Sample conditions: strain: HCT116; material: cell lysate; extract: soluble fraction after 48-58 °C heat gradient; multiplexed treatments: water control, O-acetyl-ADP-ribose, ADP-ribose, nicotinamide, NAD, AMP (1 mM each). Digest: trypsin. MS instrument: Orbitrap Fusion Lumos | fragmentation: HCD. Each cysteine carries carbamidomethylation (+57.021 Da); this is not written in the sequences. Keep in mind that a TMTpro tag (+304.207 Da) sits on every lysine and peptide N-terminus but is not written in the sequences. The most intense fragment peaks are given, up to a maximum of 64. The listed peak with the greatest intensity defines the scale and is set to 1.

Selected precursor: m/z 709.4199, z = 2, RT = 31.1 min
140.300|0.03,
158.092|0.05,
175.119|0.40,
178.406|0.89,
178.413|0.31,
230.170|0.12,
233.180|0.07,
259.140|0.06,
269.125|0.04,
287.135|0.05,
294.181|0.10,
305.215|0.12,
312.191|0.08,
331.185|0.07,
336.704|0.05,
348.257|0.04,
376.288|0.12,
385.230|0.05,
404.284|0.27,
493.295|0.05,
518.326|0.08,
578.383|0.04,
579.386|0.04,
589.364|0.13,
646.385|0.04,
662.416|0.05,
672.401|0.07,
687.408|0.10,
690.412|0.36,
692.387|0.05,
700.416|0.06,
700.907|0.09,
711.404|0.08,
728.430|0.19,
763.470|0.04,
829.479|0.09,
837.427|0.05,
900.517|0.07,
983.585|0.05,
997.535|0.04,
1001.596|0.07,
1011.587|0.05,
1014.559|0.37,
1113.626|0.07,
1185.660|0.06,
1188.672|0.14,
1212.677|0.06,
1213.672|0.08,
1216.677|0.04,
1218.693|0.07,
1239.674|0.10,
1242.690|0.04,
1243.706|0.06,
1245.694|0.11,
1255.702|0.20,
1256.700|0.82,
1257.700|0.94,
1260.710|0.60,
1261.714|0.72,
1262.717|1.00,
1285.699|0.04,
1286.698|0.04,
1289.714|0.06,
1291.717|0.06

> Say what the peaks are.
158.092 is y1-NH3, 175.119 is y1, 287.135 is y2-NH3, 294.181 is TPL-H2O internal, 305.215 is whole tag, 312.191 is TPL internal, 376.288 is a1, 404.284 is b1, 518.326 is b2, 589.364 is b3, 662.416 is a4, 672.401 is b4-H2O, 690.412 is b4, 700.416 is p-H2O²⁺, 700.907 is p-NH3²⁺, 711.404 is y6-NH3, 728.430 is y6, 829.479 is y7, 900.517 is y8, 983.585 is b7-H2O, 997.535 is y9-NH3, 1001.596 is b7, 1014.559 is y9

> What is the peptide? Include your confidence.
VNATPLTIER (0.99)

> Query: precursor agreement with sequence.
theoretical_mz=709.4203; error=-0.6 ppm.